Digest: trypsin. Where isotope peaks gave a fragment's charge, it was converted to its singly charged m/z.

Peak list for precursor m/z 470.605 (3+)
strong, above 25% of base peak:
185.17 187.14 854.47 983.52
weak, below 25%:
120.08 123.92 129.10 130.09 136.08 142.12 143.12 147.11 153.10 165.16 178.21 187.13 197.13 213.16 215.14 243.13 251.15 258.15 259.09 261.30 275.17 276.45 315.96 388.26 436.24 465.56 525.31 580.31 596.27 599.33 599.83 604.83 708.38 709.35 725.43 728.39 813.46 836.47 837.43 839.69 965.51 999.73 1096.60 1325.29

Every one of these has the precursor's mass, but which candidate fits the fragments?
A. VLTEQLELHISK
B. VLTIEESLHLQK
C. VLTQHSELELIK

Which one? B, VLTIEESLHLQK. b and y ions matched: 4 for A, 10 for B and 5 for C.

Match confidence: very strong, 99%
Peak identities: y(1) 147.11, y(2) 275.17, y(3) 388.26, y(4) 525.31, y(6) 725.43, y(7) 854.47, y(8) 983.52, y(9) 1096.60, y(10)²⁺ 599.33, b(2) 213.16, y(1)-H2O 129.10, y(1)-NH3 130.09, y(2)-NH3 258.15, y(7)-H2O 836.47, y(8)-H2O 965.51, a(2) 185.17, LT-CO internal 187.14, LT-H2O internal 197.13, LT internal 215.14, IE internal 243.13, LH internal 251.15